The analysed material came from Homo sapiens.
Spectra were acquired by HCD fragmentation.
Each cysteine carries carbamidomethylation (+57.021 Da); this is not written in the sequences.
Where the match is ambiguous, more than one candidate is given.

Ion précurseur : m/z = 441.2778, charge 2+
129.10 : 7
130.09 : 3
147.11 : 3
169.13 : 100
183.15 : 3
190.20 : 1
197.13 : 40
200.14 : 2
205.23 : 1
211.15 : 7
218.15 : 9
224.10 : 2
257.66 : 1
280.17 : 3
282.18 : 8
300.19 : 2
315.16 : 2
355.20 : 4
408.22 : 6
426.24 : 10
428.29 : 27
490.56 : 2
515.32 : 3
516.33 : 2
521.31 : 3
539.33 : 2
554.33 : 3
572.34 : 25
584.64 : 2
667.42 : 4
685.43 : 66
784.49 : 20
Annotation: 147.11 [y1 +K], 218.15 [y2 +A], 428.29 [y4 +PL], 515.32 [y5 +S], 572.34 [y6 +G], 685.43 [y7 +I], 784.49 [y8 +V], 197.13 [b2 +PV], 129.10 [y1-H2O], 130.09 [y1-NH3], 200.14 [y2-H2O], 554.33 [y6-H2O], 667.42 [y7-H2O], 169.13 [a2], 183.15 [int. PL-CO], 211.15 [int. PL], 282.18 [int. PLA], 355.20 [int. IGSP]
Likeliest peptide: PVIGSPLAK
Confidence: 0.99
Mods: none
Formula: C41H72N10O11
Intensity explained: 89%
From protein: Hyaluronidase-4 (HYAL4, Q2M3T9)
Position in protein: 73-81
Precursor neutral mass: 880.541 Da